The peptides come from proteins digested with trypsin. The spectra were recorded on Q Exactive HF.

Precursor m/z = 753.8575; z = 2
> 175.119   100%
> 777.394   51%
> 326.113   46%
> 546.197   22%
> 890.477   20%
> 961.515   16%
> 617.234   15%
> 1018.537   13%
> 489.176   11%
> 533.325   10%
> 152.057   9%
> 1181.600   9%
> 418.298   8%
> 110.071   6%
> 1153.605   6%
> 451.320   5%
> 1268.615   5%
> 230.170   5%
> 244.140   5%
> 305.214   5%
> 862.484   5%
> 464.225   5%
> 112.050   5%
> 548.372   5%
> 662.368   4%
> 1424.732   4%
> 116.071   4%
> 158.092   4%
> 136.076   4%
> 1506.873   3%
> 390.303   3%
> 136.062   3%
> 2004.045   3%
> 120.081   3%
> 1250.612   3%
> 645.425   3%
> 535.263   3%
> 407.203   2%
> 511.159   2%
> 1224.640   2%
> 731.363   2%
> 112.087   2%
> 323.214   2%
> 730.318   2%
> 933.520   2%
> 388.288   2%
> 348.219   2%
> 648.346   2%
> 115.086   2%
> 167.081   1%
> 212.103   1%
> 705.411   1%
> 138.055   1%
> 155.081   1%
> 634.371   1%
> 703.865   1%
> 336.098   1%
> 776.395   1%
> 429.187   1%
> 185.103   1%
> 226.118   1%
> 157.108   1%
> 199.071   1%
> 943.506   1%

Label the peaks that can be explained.
y1 +R = 175.119, y2 +C(triox) = 326.113, y3 +Y = 489.176, y4 +G = 546.197, y5 +A = 617.234, y6 +L = 730.318, b1 +(tmtpro)-L = 418.298, b2 +D = 533.325, b3 +E = 662.368, b4 +D = 777.394, b5 +L = 890.477, b6 +A = 961.515, b7 +G = 1018.537, b8 +Y = 1181.600, y1-H2O = 157.108, y1-NH3 = 158.092, b6-H2O = 943.506, a1 = 390.303, a3 = 634.371, a5 = 862.484, a6 = 933.520, a8 = 1153.605, R-NH3 immonium = 112.087, Y immonium = 136.076, intact tag = 305.214

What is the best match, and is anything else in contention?
(tmtpro)-LDEDLAGYC(triox)R (confidence 0.90)

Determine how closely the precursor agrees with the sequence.
Taking 753.8569 as the calculated m/z, the error equals +0.8 ppm.

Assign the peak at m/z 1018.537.
At m/z 1018.537: b7, corresponding to the first 7 residues (LDEDLAG), charge 1+.